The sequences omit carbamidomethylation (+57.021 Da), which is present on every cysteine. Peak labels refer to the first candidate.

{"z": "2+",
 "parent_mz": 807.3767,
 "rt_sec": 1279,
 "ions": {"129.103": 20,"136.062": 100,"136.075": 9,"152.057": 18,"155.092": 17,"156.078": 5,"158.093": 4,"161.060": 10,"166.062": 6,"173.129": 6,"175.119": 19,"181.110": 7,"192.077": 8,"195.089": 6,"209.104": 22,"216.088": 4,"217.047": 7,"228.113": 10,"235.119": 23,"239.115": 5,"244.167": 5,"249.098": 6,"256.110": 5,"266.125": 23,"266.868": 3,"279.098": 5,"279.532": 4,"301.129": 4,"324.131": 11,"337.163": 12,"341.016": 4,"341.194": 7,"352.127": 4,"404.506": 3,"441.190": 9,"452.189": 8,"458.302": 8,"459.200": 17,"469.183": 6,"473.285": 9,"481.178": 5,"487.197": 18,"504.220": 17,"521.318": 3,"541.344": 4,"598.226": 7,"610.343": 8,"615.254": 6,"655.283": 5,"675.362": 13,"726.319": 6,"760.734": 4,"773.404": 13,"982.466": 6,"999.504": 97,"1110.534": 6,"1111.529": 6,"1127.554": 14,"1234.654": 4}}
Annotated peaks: 175.119 -> y1, 473.285 -> y4, 610.343 -> y5, 773.404 -> y6, 999.504 -> y8, 1127.554 -> y9, 279.098 -> b2, 487.197 -> b4, 615.254 -> b5, 158.093 -> y1-NH3, 982.466 -> y8-NH3, 1110.534 -> y9-NH3, 469.183 -> b4-H2O, 598.226 -> b5-NH3, 459.200 -> a4, 324.131 -> int. N[Deamidated]AH, 337.163 -> int. AHQ, 452.189 -> int. N[Deamidated]AHQ, 655.283 -> int. PEYHQ, 726.319 -> int. PEYHQA, 136.075 -> immonium Y, 1111.529 -> y9-NH3 M+1
Matches:
1. YN[Deamidated]AHQPEYHQAVR - 98%
Modifications: deamidation on N2 | Monoisotopic mass: 1612.7383 Da | Bonds covered: 7 of 12 | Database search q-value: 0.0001 | Organism: Proteus mirabilis | Neutral mass: 1612.739 Da | Residues the ladder does not order: Y1-N2, A3-H4, P6-E7, Q10-V12

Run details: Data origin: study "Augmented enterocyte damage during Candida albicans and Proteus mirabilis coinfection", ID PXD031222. Species in the dataset: Candida albicans and Proteus mirabilis HI4320. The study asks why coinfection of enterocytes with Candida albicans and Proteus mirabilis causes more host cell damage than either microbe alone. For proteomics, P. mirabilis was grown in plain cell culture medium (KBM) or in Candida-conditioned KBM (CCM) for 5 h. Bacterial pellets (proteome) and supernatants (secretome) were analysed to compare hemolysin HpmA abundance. Experimental condition: strain: HI4320; medium: KBM cell culture medium; treatment: none (unconditioned medium); time: 5 h. Digest: trypsin. Spectrometer: Q Exactive HF.